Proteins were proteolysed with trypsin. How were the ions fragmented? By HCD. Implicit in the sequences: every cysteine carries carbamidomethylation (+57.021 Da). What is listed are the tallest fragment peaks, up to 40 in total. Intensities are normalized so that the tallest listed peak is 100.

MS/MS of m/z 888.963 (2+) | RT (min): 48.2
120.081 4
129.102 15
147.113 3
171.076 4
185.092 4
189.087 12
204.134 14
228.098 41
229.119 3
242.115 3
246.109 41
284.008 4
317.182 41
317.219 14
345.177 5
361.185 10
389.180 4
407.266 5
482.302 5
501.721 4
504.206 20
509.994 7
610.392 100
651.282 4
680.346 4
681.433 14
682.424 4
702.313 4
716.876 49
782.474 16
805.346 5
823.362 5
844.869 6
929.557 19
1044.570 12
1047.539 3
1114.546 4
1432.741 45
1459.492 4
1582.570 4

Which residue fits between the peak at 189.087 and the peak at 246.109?
Delta = 57.022; match: glycine (G) (residue mass 57.021).

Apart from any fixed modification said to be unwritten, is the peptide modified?
Yes, specifically deamidation on N9.

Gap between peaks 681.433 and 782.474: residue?
The gap is 101.041, which matches threonine (T), residue mass 101.048.

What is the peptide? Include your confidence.
1. TSGVPSGFN(deam)FTAPPVLGK 99%

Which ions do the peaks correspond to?
imm(F) 120.08 | y1-H2O 129.10 | y1 147.11 | b2-H2O 171.08 | int(PS) 185.09 | b2 189.09 | y2 204.13 | b3-H2O 228.10 | int(PSG) 242.12 | b3 246.11 | a4 317.18 | y3 317.22 | b4 345.18 | int(PSGF) 389.18 | int(PPVL) 407.27 | int(PSGFN(deam)) 504.21 | y6 610.39 | int(PSGFN(deam)F) 651.28 | y7 681.43 | y14++ 716.88 | y8 782.47 | y10 1044.57 | y14 1432.74

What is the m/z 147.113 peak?
mz=147.113; ion=y1; description=the last residue (K), charge 1+

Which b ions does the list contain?
b2, b3 and b4.

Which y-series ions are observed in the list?
y1, y2, y3, y6, y7, y8, y10 and y14.

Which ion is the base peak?
The peak at m/z 610.392 is the ion y6, which here means the last 6 residues (PPVLGK), charge 1+.